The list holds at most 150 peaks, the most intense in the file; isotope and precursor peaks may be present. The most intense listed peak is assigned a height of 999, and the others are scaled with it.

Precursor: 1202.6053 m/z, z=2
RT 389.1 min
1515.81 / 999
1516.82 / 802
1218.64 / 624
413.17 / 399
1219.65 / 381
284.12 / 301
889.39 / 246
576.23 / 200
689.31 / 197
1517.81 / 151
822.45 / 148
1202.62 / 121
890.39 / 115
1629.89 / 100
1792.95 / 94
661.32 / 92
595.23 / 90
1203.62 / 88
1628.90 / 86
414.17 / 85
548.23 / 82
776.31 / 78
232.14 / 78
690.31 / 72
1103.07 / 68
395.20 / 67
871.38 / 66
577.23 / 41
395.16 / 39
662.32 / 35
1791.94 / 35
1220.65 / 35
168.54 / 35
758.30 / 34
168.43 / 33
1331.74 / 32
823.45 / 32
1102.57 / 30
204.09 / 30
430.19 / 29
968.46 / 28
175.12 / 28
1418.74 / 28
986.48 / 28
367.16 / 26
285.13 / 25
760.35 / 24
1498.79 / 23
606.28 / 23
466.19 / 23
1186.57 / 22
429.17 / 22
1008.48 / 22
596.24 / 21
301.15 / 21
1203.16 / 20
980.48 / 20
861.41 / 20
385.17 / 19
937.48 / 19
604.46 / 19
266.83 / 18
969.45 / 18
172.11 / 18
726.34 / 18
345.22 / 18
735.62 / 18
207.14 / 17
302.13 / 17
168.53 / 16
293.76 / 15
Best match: EAPGEEYLPSIPIADSNLLYGR [0.99]
Theoretical neutral mass: 2403.1958 Da
Mass error: +0.1 ppm
Cleavages seen: 12 of 21
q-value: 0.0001
Precursor neutral mass: 2403.196 Da
Annotated peaks: 175.12: y1; 232.14: y2; 284.12: int(PGE); 285.13: int(PGE) M+1; 395.20: y3; 413.17: int(PGEE); 414.17: int(PGEE) M+1; 430.19: int(DSNL); 466.19: b5-H2O; 576.23: int(PGEEY); 577.23: int(PGEEY) M+1; 595.23: b6-H2O; 596.24: b6-H2O M+1; 689.31: int(PGEEYL); 690.31: int(PGEEYL) M+1; 758.30: b7-H2O; 776.31: b7; 822.45: y7; 823.45: y7 M+1; 871.38: b8-H2O; 889.39: b8; 890.39: b8 M+1; 937.48: y8; 1102.57: y20++; 1103.07: y20++ M+1; 1186.57: b11; 1218.64: y11; 1219.65: y11 M+1; 1220.65: y11 M+2; 1331.74: y12; 1418.74: y13; 1498.79: y14-NH3; 1515.81: y14; 1516.82: y14 M+1; 1517.81: y14 M+2; 1628.90: y15; 1629.89: y15 M+1; 1791.94: y16

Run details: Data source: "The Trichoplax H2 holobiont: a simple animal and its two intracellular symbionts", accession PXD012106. Derived from Trichoplax sp. H2. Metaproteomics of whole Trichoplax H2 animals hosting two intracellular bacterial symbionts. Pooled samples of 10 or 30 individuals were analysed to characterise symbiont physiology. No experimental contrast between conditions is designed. Conditions of this sample: material: whole animals. Enzymatic digestion was performed using trypsin. Recorded with HCD fragmentation (instrument: Q Exactive).